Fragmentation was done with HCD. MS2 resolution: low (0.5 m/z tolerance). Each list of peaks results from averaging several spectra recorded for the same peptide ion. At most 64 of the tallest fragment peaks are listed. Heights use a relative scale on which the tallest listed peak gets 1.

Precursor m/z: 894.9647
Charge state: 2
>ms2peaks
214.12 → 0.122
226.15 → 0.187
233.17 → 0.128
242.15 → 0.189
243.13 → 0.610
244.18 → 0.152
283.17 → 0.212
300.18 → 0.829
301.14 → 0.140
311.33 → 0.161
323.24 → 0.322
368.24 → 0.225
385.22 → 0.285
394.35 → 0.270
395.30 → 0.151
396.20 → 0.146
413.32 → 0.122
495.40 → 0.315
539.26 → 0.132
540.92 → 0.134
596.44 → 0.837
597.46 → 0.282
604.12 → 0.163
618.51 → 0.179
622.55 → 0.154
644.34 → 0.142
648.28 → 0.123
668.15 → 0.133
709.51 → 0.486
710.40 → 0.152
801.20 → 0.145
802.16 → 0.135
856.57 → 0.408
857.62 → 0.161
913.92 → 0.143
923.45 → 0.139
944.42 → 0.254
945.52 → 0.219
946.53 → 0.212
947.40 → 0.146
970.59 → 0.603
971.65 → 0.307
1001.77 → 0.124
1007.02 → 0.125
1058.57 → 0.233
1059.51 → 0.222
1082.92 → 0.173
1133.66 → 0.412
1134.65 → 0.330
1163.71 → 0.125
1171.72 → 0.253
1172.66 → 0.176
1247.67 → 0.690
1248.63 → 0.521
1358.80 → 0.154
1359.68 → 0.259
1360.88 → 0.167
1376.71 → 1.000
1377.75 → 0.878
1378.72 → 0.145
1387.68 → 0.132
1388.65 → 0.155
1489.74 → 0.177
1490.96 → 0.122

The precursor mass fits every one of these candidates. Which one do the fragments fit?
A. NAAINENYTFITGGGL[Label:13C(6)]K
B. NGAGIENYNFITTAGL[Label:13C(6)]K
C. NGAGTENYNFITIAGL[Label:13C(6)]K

Final answer: B, NGAGIENYNFITTAGL[Label:13C(6)]K. Looking at matched b and y ions, we get 3 for A, 14 for B and 7 for C.

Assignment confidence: 0.99
Interpreted peaks: 226.15 b3-NH3, 243.13 b3, 283.17 b4-NH3, 300.18 b4, 323.24 y3, 385.22 a5, 394.35 y4, 413.32 b5, 495.40 y5, 596.44 y6, 597.46 y6 iso1, 709.51 y7, 710.40 y7 iso1, 856.57 y8, 857.62 y8 iso1, 970.59 y9, 971.65 y9 iso1, 1133.66 y10, 1134.65 y10 iso1, 1247.67 y11, 1248.63 y11 iso1, 1376.71 y12, 1377.75 y12 iso1, 1489.74 y13